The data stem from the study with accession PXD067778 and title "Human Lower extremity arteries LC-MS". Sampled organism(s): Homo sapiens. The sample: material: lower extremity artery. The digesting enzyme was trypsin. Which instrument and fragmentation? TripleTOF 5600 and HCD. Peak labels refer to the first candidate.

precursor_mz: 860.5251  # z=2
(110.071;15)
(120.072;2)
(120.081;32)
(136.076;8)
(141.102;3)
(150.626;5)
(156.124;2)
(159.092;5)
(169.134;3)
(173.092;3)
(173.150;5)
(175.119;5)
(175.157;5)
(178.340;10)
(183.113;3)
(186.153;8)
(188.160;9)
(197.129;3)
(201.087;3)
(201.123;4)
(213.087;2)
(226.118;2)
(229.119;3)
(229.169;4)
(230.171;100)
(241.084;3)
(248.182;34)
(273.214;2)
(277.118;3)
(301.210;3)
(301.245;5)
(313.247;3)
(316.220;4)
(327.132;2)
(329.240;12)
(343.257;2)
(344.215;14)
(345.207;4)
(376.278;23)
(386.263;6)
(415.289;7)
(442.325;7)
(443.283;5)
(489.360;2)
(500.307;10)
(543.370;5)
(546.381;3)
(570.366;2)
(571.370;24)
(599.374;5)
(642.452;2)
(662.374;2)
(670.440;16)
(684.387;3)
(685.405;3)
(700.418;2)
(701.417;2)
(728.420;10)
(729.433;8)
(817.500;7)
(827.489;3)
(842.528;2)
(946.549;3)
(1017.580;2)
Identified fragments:
ion	m/z
imm F	120.08
intact tag	230.17
a1	316.22
b1	344.22
y1	376.28
a2	415.29
b2	443.28
y2	489.36
b3	500.31
y3	546.38
b4	599.37
a5	700.42
b5	728.42
b6	827.49
Ranked matches:
* [+229.1629]-NVGVEVFSLGIK[+229.1629] (firm)
Mods: a TMT 6/10/11-plex tag on the N-terminus and a TMT 6/10/11-plex tag on K12
Explained intensity: 44%
Cleavages seen: 9 of 11
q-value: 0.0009
From protein: Collagen alpha-1(XII) chain (COL12A1, Q99715)
Residues the ladder does not order: F7-L9